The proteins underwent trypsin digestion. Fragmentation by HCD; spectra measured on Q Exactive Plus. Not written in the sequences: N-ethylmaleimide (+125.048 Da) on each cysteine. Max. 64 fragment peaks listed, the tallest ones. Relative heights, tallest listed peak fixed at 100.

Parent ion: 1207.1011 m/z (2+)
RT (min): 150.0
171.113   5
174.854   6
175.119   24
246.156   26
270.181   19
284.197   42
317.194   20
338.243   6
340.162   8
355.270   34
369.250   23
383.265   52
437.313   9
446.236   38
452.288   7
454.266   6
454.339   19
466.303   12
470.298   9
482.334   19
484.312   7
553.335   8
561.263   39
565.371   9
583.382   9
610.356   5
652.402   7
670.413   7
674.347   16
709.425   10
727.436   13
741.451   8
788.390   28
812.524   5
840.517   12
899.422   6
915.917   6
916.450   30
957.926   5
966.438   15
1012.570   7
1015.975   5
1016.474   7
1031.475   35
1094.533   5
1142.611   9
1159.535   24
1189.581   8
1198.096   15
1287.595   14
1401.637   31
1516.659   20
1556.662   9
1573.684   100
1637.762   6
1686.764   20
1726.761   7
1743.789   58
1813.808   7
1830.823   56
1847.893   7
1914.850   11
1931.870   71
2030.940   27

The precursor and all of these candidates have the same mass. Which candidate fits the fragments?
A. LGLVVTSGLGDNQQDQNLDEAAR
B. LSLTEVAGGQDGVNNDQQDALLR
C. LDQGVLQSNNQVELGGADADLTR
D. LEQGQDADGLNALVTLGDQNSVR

Final answer: A, LGLVVTSGLGDNQQDQNLDEAAR. Per candidate, the matched b and y ions number 31 for A, 1 for B, 1 for C and 1 for D.

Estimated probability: 0.99
Marked peaks: 171.11: b2, 175.12: y1, 246.16: y2, 270.18: int(GLV), 284.20: b3, 317.19: y3, 355.27: a4, 369.25: int(GLVV), 383.27: b4, 446.24: y4, 454.34: a5, 482.33: b5, 561.26: y5, 565.37: b6-H2O, 583.38: b6, 652.40: b7-H2O, 670.41: b7, 674.35: y6, 709.43: b8-H2O, 727.44: b8, 788.39: y7, 812.52: a9, 840.52: b9, 899.42: y8-NH3, 915.92: y17²⁺, 916.45: y8, 957.93: y18-NH3²⁺, 966.44: y18²⁺, 1012.57: b11, 1015.98: y19²⁺, 1016.47: y19²⁺+i, 1031.48: y9, 1159.54: y10, 1198.10: prec-H2O²⁺, 1287.60: y11, 1401.64: y12, 1516.66: y13, 1556.66: y14-NH3, 1573.68: y14, 1686.76: y15, 1726.76: y16-NH3, 1743.79: y16, 1813.81: y17-NH3, 1830.82: y17, 1914.85: y18-NH3, 1931.87: y18, 2030.94: y19